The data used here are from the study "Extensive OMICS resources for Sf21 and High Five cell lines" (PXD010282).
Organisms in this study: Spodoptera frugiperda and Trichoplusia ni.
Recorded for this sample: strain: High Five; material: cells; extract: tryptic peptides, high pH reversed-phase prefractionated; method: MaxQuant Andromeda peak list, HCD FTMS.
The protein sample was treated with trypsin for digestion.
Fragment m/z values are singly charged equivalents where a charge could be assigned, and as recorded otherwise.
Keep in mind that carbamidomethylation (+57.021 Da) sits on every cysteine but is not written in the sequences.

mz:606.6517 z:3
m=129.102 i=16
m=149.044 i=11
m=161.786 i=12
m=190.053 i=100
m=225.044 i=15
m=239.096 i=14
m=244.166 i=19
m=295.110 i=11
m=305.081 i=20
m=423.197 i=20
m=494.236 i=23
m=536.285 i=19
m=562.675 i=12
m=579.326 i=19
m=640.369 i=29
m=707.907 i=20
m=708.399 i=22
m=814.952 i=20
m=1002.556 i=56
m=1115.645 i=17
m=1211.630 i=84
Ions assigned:
b1	190.053
b11-CH4SO	1211.630
y9	1002.556
y6	640.369
y15++	814.952
b2	305.081
y13++	707.907
y2	244.166
y10	1115.645
y1-H2O	129.102
Assignment: [+42.0106]-M[+15.9949]DVGELLSFKPTPTPK (strong)
Modifications: acetylation on the N-terminus and oxidation on M1
Elemental formula: C82H132N18O26S
Calculated monoisotopic mass: 1816.9281 Da
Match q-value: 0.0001
Precursor neutral mass: 1816.933 Da
Order not shown by the fragments: G4-L6, S8-K10, P11-T14, P15-K16